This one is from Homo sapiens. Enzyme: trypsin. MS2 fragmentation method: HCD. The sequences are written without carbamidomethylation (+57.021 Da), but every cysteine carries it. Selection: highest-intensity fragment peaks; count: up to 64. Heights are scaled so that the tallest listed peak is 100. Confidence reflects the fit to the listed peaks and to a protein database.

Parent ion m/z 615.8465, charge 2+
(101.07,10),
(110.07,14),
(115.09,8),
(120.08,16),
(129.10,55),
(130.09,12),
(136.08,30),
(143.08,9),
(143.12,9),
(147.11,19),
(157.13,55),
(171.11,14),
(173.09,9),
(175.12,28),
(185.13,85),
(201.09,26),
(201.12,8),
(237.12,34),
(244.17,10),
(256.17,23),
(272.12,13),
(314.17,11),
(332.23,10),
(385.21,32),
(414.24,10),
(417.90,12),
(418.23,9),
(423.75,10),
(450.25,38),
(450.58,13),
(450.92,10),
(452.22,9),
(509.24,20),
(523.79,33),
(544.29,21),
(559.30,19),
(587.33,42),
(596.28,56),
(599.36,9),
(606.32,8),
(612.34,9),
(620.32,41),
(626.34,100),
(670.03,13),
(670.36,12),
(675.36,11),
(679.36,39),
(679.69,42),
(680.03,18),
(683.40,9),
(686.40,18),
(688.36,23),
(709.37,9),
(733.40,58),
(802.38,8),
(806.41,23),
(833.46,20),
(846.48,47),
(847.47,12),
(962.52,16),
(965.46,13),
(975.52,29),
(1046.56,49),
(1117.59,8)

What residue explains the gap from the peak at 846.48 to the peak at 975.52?
A difference of 129.04 is observed; it matches glutamate (E), residue mass 129.04.

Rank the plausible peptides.
LAAEILCQGKK
Probability correct: 0.99

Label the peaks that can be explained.
* 101.07 = imm(Q)
* 129.10 = y1-H2O
* 130.09 = y1-NH3
* 147.11 = y1
* 157.13 = a2
* 185.13 = b2
* 256.17 = b3
* 272.12 = internal-AAE
* 332.23 = y3
* 385.21 = b4
* 423.75 = y7²⁺
* 523.79 = y9²⁺
* 559.30 = y10²⁺
* 620.32 = y5
* 733.40 = y6
* 846.48 = y7
* 975.52 = y8
* 1046.56 = y9

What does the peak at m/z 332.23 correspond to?
m/z 332.23 is identified as y3, representing the last 3 residues (GKK), charge 1+.

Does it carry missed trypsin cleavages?
The sequence shows 1: after K10.